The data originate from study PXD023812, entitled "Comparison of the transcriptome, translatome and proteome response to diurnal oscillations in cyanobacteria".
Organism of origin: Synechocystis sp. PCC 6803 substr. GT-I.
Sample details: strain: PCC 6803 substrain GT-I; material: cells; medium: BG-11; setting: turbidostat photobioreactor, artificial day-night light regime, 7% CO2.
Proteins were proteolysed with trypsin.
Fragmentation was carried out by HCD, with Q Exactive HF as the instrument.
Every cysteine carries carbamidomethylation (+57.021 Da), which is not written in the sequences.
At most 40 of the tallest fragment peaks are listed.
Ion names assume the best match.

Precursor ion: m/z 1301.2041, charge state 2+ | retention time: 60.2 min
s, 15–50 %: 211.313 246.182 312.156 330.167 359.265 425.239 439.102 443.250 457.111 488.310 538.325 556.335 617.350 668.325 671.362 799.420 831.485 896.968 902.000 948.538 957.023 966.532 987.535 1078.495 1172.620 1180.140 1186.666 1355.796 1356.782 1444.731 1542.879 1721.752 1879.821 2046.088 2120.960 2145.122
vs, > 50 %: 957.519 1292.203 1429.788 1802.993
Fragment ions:
y2	246.182
b3-H2O	312.156
b3	330.167
y3	359.265
b4-H2O	425.239
b4	443.250
y4	488.310
b5-H2O	538.325
b5	556.335
y5	617.350
b6	671.362
b7	799.420
y7	831.485
y15++	902.000
y16-H2O++	957.023
y16-NH3++	957.519
b10	1172.620
y20++	1180.140
y10	1186.666
precursor-H2O++	1292.203
y12	1429.788
y13	1542.879
y15	1802.993
y17	2046.088
Sequence: ELSLLDQPYIKDQNLTIEELVK, probability 0.99
Modified residues: none
Molecular formula: C117H193N27O39
Mass error: -0.5 ppm
Intensity explained: 65%
Backbone bonds with an ion: 14 of 21
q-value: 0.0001
Protein: Elongation factor Ts (tsf, P74070)
Precursor neutral mass: 2600.394 Da
Residues whose order the peaks leave open: E1-L2, P8-Y9, K11-D12, Q13-L15, T16-I17, V21-K22